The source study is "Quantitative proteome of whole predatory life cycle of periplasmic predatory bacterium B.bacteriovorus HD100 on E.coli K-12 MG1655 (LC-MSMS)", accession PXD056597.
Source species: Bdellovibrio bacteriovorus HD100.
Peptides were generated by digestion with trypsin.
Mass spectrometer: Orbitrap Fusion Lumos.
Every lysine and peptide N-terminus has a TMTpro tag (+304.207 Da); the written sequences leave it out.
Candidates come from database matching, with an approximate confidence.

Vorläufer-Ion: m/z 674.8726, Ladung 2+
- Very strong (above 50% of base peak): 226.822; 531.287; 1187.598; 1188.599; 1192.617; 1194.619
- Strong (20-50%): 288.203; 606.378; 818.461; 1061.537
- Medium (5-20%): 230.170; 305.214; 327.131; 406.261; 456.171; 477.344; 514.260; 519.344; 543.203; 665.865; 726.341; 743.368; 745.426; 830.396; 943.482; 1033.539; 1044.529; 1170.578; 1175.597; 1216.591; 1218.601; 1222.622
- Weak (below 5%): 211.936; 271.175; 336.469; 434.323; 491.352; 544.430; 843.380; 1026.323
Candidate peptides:
* TISPDNEIR: very high, 98%
Modifications: only the fixed ones; Formula: C51[13C]7H98N14[15N]2O20; Mass error: -0.9 ppm; Matched intensity: 43%; Bonds covered: 5 of 8; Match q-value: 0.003; Precursor neutral mass: 1347.731 Da; Order not fixed by the main ion series: P4-D5, N6-E7, I8-R9
Annotated peaks: 288.203 [y2]; 531.287 [y4]; 743.368 [y6]; 830.396 [y7]; 943.482 [y8]; 406.261 [b1]; 519.344 [b2]; 606.378 [b3]; 818.461 [b5]; 1061.537 [b7]; 271.175 [y2-NH3]; 514.260 [y4-NH3]; 726.341 [y6-NH3]; 491.352 [a2]; 665.865 [precursor-H2O++]; 327.131 [int PDN]; 456.171 [int PDNE]; 305.214 [tag ion]